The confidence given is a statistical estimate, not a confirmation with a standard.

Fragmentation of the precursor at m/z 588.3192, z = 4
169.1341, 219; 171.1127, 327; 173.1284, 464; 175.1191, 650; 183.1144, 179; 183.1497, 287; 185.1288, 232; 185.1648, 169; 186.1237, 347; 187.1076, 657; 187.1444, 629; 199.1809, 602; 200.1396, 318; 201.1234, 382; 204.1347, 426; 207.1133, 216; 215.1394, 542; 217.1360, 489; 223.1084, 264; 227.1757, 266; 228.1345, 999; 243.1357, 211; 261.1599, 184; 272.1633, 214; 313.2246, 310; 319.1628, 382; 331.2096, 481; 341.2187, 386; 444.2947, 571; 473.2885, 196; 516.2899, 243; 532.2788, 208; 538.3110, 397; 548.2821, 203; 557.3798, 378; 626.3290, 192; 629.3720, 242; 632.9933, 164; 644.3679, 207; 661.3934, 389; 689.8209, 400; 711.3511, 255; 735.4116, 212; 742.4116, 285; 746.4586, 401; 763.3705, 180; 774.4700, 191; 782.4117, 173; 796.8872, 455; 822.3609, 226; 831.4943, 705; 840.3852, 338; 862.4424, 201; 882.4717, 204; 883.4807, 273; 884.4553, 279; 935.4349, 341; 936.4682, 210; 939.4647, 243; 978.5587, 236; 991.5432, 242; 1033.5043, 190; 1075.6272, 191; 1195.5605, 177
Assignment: GGLILMGKDFENPFGITLKN[Deamidated]GK (fairly high)
Modified residues: deamidation on N20; Formula: C107H172N26O31S; Mass error: +3.2 ppm; Cleavages seen: 10 of 21; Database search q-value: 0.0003; Precursor neutral mass: 2349.248 Da
Assignments: 186.1237: y2-18, 187.1076: y2-17, 200.1396: a3, 204.1347: y2, 228.1345: b3, 272.1633: y5-17^2, 313.2246: a4, 319.1628: y3, 341.2187: b4, 538.3110: y10^2, 632.9933: y17^3, 644.3679: y6-17, 661.3934: y6, 774.4700: y7, 831.4943: y8, 978.5587: y9, 1075.6272: y10

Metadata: Material from Maribacter sp. MAR_2009_72 was analysed. Sample conditions: strain: MAR_2009_72 (DSM 29384); material: cells; medium: HaHa_100V with 0.3 g/L casamino acids; treatment: galactose; dose: 2 g/L; time: harvest at OD600 0.25. Protein digestion was performed with trypsin. The fragmentation method was HCD, and the measurements were made on Q Exactive HF.